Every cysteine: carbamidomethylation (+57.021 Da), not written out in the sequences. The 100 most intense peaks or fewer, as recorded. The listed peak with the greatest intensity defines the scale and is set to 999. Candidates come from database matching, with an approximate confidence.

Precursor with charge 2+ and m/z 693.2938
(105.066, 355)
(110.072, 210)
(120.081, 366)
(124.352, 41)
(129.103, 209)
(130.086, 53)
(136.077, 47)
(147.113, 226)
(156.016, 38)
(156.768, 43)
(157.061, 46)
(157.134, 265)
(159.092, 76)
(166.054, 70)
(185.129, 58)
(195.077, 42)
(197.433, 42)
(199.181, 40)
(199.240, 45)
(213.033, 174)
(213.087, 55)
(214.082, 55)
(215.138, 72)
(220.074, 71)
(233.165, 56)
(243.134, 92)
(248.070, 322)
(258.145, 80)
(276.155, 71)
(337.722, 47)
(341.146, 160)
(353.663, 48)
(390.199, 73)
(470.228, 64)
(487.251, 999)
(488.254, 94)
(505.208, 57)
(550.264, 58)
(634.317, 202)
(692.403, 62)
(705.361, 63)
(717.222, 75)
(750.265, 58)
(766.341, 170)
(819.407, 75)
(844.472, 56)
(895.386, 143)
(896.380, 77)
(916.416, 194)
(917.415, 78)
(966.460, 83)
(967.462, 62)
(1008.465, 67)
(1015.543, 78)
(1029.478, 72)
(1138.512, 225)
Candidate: SCGDFNAFPNEK (prob. 99%)
Mods: only the fixed ones
Elemental formula: C59H84N16O21S
Calculated monoisotopic mass: 1384.5718 Da
Error: +0.9 ppm
Intensity explained: 52%
Bond coverage: 9 of 11
Stretches of unproven order: S1-C2, G3-D4
Assignments: 120.081 immonium F; 129.103 y_1-H2O; 130.086 y_1-NH3; 147.113 y_1; 220.074 a_2; 248.070 b_2; 258.145 y_2-H2O; 276.155 y_2; 341.146 internal PNE; 390.199 y_3; 470.228 y_4-NH3; 487.251 y_4; 488.254 y_4 isotope; 634.317 y_5; 705.361 y_6; 819.407 y_7; 966.460 y_8; 967.462 y_8 isotope; 1138.512 y_10

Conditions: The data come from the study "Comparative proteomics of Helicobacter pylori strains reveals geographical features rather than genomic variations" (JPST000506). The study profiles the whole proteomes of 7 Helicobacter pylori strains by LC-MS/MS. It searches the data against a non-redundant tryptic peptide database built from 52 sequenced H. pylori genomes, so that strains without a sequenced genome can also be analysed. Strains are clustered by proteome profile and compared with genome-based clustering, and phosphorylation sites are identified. The sample: organism: Helicobacter pylori. Cleavage enzyme: trypsin.